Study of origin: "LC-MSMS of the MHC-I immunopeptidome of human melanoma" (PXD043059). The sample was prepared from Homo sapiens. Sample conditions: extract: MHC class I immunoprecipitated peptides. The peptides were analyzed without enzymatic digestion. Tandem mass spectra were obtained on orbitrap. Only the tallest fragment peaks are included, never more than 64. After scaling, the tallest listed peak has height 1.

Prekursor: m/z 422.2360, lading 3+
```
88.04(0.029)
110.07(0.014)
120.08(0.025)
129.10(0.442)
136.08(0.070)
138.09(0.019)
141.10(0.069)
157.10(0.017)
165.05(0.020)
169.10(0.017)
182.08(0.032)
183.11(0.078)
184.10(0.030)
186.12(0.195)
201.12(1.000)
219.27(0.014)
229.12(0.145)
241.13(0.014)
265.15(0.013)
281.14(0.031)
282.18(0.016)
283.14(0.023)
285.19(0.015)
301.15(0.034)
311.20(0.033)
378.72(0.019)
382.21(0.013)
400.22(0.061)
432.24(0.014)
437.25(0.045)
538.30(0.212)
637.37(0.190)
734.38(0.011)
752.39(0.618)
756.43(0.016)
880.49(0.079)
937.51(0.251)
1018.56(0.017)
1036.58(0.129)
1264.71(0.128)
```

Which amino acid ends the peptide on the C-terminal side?
Tyrosine, i.e. Y.

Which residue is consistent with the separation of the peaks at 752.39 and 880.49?
A gap of 128.10 fits lysine (K), residue mass 128.09.

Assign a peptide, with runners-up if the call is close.
DLVGKDVTRVY (0.99)

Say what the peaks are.
m/z 182.08: y1
m/z 437.25: y3
m/z 538.30: y4
m/z 637.37: y5
m/z 752.39: y6
m/z 880.49: y7
m/z 937.51: y8
m/z 1036.58: y9
m/z 229.12: b2
m/z 734.38: y6-H2O
m/z 432.24: y7-NH3++
m/z 1018.56: y9-H2O
m/z 88.04: a1
m/z 201.12: a2
m/z 129.10: internal VG-CO
m/z 157.10: internal VG
m/z 186.12: internal GK
m/z 285.19: internal VGK
m/z 301.15: internal GKD
m/z 400.22: internal VGKD
m/z 136.08: Y immonium

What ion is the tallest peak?
m/z 201.12, ion a2, the first 2 residues (DL), charge 1+, minus CO.

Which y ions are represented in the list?
y1, y3, y4, y5, y6, y7, y8 and y9.

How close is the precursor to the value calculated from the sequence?
Expected m/z 422.2347; deviation +3.1 ppm.

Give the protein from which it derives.
Transient receptor potential cation channel subfamily M member 1 (TRPM1, Q7Z4N2), residues 179 to 189.